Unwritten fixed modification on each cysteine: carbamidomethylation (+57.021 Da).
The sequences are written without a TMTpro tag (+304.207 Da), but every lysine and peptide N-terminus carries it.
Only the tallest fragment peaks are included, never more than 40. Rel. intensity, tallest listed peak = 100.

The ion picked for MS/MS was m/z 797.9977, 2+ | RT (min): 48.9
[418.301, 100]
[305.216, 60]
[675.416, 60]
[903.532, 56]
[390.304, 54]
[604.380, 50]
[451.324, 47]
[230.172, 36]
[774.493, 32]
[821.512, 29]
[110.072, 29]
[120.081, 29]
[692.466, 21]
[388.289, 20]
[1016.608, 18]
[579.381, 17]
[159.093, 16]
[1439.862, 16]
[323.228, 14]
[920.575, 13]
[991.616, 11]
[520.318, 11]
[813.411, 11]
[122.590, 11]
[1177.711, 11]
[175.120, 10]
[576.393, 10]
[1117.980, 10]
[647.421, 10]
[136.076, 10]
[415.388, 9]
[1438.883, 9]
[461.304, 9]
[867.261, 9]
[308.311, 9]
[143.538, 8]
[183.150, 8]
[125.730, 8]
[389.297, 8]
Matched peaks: 451.324 -> y1, 579.381 -> y2, 692.466 -> y3, 821.512 -> y4, 920.575 -> y5, 991.616 -> y6, 1177.711 -> y7, 418.301 -> b1, 604.380 -> b2, 675.416 -> b3, 774.493 -> b4, 903.532 -> b5, 1016.608 -> b6, 390.304 -> a1, 576.393 -> a2, 647.421 -> a3, 159.093 -> imm W, 305.216 -> intact tag
Candidate: LWAVELQK [confident]
PTMs: only the fixed ones
Molecular formula: C63[13C]14H125N13[15N]4O18
Calculated monoisotopic mass: 1593.9740 Da
Mass error: +4.3 ppm
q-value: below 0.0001
Source protein: Synaptojanin-1 (Synj1, Q8CHC4)
Position in protein: 610-617
Species: Mus musculus
Measured neutral mass: 1593.981 Da

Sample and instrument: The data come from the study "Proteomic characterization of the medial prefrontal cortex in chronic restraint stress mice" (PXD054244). This one is from Mus musculus. The sample: material: medial prefrontal cortex. Protein digestion was performed with trypsin. Instrument: Orbitrap Fusion Lumos.